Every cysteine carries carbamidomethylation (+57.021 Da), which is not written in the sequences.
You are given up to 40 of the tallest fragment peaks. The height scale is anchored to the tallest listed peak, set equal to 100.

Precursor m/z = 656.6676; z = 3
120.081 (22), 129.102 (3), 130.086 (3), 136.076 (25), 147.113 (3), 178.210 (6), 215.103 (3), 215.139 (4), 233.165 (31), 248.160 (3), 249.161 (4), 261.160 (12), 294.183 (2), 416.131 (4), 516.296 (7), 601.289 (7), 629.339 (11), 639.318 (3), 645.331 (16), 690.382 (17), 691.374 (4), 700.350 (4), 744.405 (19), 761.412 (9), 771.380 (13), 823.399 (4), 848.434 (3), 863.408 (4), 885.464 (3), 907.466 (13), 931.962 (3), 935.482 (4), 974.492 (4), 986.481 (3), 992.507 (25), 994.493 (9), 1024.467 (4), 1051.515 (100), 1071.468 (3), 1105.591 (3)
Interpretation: VDEGSLVYIGSSAGTNVATK
Assignment confidence: 0.99
Alternative assignments: n/a
Modifications: none
Chemical formula: C84H138N22O32
Theoretical neutral mass: 1966.9848 Da
Mass error: -1.9 ppm
Explained intensity: 29%
Bond coverage: 11 of 19
Source protein: dipeptidase E (LOC113493255, A0A7E5VF42)
Species: Trichoplusia ni
Measured neutral mass: 1966.981 Da
Residues the ladder does not order: V1-D2, E3-L6, G14-A18
Annotation: [(147.113, "y1"), (248.160, "y2"), (690.382, "y7"), (761.412, "y8"), (848.434, "y9"), (935.482, "y10"), (992.507, "y11"), (1105.591, "y12"), (215.103, "b2"), (601.289, "b6"), (700.350, "b7"), (863.408, "b8"), (129.102, "y1-H2O"), (130.086, "y1-NH3"), (974.492, "y11-H2O"), (136.076, "immonium Y")]

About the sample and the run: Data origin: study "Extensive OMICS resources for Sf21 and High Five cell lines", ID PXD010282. Species listed for the study: Spodoptera frugiperda and Trichoplusia ni. Recorded for this sample: strain: High Five; material: cells; extract: tryptic peptides, high pH reversed-phase prefractionated; method: MaxQuant Andromeda peak list, HCD FTMS. The sample was digested using trypsin. The peak lists were processed by MaxQuant, which moves fragments of known charge to their 1+ m/z.